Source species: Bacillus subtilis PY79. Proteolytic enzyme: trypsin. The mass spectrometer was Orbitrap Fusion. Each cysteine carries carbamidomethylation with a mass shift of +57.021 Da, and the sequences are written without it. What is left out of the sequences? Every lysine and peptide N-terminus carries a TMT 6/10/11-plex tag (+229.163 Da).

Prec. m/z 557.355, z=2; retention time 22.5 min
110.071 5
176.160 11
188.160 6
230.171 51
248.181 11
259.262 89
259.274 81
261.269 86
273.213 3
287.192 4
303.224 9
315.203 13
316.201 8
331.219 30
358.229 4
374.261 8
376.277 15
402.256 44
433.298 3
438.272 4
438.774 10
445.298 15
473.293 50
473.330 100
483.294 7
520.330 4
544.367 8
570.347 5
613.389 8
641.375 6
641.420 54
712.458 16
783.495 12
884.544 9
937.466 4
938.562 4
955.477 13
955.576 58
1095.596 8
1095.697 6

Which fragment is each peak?
376.277 (y1 +K), 473.330 (y2 +P), 544.367 (y3 +A), 641.420 (y4 +P), 712.458 (y5 +A), 783.495 (y6 +A), 331.219 (b1 +T), 402.256 (b2 +A), 473.293 (b3 +A), 570.347 (b4 +P), 303.224 (a1), 374.261 (a2), 445.298 (a3), 230.171 (whole tag)

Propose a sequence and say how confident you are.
{"TAAPAPK": 0.99}

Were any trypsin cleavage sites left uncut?
No site was missed.

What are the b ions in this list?
b1, b2, b3 and b4.

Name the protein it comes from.
Lipoamide acyltransferase component of branched-chain alpha-keto acid dehydrogenase complex (bfmBB, P37942), residues 168 to 174.